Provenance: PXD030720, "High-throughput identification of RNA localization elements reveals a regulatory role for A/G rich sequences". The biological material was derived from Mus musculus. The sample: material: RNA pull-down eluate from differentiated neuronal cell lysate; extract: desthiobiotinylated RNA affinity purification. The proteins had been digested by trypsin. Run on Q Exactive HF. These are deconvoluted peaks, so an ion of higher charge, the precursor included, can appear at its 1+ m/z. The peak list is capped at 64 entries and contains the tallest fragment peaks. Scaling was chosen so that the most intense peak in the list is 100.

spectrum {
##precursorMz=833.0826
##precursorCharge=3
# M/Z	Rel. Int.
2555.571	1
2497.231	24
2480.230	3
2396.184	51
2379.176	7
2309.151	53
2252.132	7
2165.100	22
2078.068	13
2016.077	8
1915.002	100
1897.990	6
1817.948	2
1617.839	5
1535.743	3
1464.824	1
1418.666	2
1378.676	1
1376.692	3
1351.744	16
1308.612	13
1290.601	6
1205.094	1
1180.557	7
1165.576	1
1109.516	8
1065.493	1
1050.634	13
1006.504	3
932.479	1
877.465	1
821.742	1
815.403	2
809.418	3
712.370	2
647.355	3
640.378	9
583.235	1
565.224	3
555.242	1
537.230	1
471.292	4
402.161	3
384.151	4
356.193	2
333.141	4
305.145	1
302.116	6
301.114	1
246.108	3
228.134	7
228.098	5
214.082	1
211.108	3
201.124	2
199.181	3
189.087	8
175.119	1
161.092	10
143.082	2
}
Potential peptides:
1) TSGSASTLLM[+15.9949]RDTASGVISVPQM[+15.9949]R | 0.90
PTMs: oxidation on M10 and oxidation on M23; Elemental formula: C101H177N31O38S2; Calculated mass: 2496.2312 Da; Error: -2.1 ppm; Intensity explained: 41%; Backbone bonds with an ion: 6 of 23; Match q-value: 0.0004; Organism: Mus musculus; Precursor neutral mass: 2496.226 Da
Marked peaks: a2 at 161.092 | y1 at 175.119 | b2 at 189.087 | b3-H2O at 228.098 | b3 at 246.108 | a4 at 305.145 | b4 at 333.141 | y13 at 1376.692 | y20 at 2165.100 | y21 at 2252.132 | y22 at 2309.151 | y23-NH3 at 2379.176 | y23 at 2396.184 | parent at 2497.231